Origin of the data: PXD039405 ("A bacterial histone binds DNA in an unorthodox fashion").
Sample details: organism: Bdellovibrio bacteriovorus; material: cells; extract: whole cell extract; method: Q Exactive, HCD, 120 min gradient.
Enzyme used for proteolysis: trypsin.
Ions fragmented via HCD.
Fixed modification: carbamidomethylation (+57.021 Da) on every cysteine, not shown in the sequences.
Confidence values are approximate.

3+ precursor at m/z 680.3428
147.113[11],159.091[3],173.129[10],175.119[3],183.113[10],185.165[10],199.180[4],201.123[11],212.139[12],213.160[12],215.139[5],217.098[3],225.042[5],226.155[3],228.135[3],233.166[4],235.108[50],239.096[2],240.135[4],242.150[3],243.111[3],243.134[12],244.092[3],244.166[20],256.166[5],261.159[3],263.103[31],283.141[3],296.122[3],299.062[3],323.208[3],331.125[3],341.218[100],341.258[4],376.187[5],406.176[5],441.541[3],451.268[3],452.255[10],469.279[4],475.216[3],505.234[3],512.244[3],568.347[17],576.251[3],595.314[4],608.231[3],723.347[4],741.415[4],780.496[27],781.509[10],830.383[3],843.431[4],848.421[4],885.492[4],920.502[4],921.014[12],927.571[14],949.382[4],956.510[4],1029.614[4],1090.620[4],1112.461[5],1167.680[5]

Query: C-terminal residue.
That is lysine (K).

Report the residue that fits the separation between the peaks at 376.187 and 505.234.
The difference is 129.047, which corresponds to glutamate (E), residue mass 129.043.

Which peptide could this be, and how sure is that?
- DFLESDQNYFVIVQPPK (0.99)

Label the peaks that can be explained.
- y1, 147.113
- internal-VI-28, 185.165
- internal-VI, 213.160
- internal-LE-28, 215.139
- y2-18, 226.155
- internal-VQ, 228.135
- internal-FL-28, 233.166
- a2, 235.108
- internal-QN, 243.111
- internal-LE, 243.134
- internal-DQ, 244.092
- y2, 244.166
- internal-FL, 261.159
- b2, 263.103
- y3-18, 323.208
- internal-SDQ, 331.125
- y3, 341.218
- b3, 376.187
- y4-18, 451.268
- y4-17, 452.255
- y4, 469.279
- b4, 505.234
- y5, 568.347
- y7, 780.496
- y8, 927.571
- b8, 949.382
- y9, 1090.620
- b9, 1112.461

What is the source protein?
PilZ domain-containing protein (B9G79_16480, A0A1Z3NC90, Bdellovibrio bacteriovorus), residues 57 to 73.